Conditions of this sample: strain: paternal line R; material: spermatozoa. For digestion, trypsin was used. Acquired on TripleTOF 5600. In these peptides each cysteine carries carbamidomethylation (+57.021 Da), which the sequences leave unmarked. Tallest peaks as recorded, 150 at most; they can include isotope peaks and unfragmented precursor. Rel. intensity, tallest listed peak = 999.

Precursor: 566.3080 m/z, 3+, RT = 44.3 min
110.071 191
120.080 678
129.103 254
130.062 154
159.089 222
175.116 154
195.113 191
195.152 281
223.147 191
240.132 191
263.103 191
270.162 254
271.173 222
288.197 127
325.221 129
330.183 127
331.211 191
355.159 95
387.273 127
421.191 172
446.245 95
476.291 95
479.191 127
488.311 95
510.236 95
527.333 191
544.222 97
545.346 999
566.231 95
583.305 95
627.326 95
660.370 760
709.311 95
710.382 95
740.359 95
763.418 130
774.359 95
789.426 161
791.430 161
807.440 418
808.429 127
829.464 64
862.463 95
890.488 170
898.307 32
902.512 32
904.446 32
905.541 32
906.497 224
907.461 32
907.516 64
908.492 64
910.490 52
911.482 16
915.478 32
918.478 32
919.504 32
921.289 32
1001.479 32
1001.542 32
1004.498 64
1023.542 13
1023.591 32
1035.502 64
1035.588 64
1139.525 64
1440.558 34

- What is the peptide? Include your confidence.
  KIAYWEVFDGTVIR 99%

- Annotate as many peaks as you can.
  * 120.08 = F immonium
* 159.09 = W immonium
* 175.12 = y1
* 263.10 = internal FD
* 271.17 = y2-NH3
* 288.20 = y2
* 387.27 = y3
* 421.19 = internal AYW
* 476.29 = b4
* 479.19 = internal YWE
* 488.31 = y4
* 527.33 = y5-H2O
* 545.35 = y5
* 660.37 = y6
* 789.43 = y7-H2O
* 807.44 = y7
* 890.49 = b7
* 906.50 = y8

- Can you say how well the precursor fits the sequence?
  The error is +2.2 ppm, given a calculated m/z of 566.3068.